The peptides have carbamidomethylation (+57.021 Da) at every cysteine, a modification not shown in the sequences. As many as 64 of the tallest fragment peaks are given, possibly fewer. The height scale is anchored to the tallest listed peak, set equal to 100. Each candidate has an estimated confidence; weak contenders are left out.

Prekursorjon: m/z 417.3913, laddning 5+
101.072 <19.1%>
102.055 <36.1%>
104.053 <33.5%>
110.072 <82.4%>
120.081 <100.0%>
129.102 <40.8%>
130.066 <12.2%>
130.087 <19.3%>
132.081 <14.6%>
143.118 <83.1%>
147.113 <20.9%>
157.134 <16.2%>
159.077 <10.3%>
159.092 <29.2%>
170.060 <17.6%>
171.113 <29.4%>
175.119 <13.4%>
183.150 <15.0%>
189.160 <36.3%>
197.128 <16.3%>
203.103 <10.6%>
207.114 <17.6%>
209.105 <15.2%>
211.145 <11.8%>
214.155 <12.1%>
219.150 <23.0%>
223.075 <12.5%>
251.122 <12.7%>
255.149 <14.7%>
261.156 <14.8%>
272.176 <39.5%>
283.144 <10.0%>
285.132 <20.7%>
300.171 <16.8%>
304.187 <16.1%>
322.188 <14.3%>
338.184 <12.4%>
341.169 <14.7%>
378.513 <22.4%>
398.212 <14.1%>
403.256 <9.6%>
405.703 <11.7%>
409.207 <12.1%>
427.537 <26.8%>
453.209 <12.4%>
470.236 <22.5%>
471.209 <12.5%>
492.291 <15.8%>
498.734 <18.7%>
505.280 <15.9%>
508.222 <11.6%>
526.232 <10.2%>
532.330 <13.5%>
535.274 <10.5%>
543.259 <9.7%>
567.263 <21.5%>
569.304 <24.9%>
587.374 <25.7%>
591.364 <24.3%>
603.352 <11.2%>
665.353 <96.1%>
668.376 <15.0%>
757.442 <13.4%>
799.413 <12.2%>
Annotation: 120.081 (imm(F)), 110.072 (imm(H)), 129.102 (y(1)-H2O), 272.176 (a(2)), 102.055 (imm(E)), 104.053 (imm(M)), 159.092 (imm(W)), 427.537 (y(10)+++), 378.513 (y(9)+++), 567.263 (y(9)++), 147.113 (y(1)), 130.087 (y(1)-NH3), 101.072 (imm(Q)), 498.734 (y(8)++), 300.171 (b(2)), 261.156 (y(2)), 398.212 (y(3)), 471.209 (y(11)+++), 405.703 (y(6)++), 535.274 (y(4)), 526.232 (b(4)-NH3), 543.259 (b(4))
Peptide: WLQDEMFHADFQHHNK 0.99
Chemical formula: C94H127N27O26S
Theoretical neutral mass: 2081.9166 Da
Precursor error: +1.7 ppm
Explained intensity: 43%
Backbone bonds with an ion: 11 of 15
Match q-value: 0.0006

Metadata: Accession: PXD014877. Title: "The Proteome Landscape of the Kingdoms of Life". Enzyme: trypsin. Spectra were acquired by HCD fragmentation; the instrument was Q Exactive.